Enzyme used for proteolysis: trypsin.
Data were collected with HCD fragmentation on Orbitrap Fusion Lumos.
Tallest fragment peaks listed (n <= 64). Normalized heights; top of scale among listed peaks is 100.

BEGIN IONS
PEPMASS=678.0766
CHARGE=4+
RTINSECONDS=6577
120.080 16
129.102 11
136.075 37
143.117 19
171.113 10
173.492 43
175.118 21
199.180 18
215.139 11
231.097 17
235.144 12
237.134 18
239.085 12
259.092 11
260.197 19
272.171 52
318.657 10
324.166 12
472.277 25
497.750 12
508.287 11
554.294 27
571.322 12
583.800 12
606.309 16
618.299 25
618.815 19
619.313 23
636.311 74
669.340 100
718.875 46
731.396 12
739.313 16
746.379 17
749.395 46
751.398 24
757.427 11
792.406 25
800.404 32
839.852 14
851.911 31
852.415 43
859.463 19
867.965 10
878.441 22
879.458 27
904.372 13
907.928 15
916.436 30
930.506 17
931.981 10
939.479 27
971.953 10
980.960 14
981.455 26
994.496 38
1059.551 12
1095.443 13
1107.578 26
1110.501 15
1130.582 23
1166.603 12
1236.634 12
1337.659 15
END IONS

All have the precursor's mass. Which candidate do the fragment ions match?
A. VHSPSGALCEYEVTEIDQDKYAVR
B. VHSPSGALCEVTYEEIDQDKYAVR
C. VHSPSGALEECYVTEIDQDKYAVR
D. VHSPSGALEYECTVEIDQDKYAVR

VHSPSGALEECYVTEIDQDKYAVR, listed as C.

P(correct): 99%
Explained peaks: 136.075 = immonium Y, 143.117 = internal AV-CO, 171.113 = internal AV, 175.118 = y1, 231.097 = internal TE, 237.134 = b2, 259.092 = internal EE, 318.657 = b7 2+, 324.166 = b3, 497.750 = y8 2+, 508.287 = y4, 554.294 = y9 2+, 618.299 = b7-H2O, 618.815 = y10 2+, 619.313 = y10 2+ M+1, 636.311 = b7, 669.340 = y11 2+, 718.875 = y12 2+, 749.395 = b8, 751.398 = y6, 800.404 = y13 2+, 851.911 = y14 2+, 852.415 = y14 2+ M+1, 878.441 = b9, 879.458 = y7, 907.928 = y15-NH3 2+, 916.436 = y15 2+, 971.953 = y16-H2O 2+, 980.960 = y16 2+, 981.455 = y16 2+ M+1, 994.496 = y8, 1107.578 = y9, 1110.501 = b11, 1236.634 = y10, 1337.659 = y11